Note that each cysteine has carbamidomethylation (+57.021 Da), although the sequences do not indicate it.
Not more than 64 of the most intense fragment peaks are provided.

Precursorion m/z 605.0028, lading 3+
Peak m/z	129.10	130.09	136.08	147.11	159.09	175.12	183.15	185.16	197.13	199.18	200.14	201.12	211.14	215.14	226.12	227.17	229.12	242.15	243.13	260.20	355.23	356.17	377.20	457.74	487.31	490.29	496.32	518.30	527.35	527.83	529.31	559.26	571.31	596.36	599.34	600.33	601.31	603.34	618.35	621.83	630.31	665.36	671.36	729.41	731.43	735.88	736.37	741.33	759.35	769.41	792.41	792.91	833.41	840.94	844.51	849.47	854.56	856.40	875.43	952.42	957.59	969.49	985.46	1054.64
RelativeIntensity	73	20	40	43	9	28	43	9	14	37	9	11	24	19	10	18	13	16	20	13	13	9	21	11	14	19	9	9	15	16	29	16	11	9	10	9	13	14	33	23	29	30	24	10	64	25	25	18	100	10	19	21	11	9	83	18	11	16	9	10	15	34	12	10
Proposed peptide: KAEETAEPIIIQITEK
How sure: 0.99
Mods: none; Calculated mass: 1811.9880 Da; Mass error: -0.8 ppm; Intensity explained: 58%; Backbone bonds with an ion: 10 of 15
Assigned peaks:
129.10: y1-H2O
130.09: y1-NH3
147.11: y1
183.15: PI-CO internal
197.13: IT-H2O internal
199.18: II-CO internal
200.14: b2
211.14: PI internal
215.14: IT internal
227.17: II internal
242.15: IQ internal
355.23: IIQ internal
377.20: y3
490.29: y4
527.83: y9^2
600.33: y5-H2O
601.31: y5-NH3
618.35: y5
630.31: b6
731.43: y6
741.33: b7-H2O
759.35: b7
844.51: y7
856.40: b8
957.59: y8
969.49: b9
1054.64: y9

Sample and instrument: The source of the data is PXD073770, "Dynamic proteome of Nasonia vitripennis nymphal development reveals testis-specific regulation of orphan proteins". The sample was sourced from Nasonia vitripennis. Cleavage enzyme: trypsin. Tandem mass spectra were obtained on Q Exactive HF.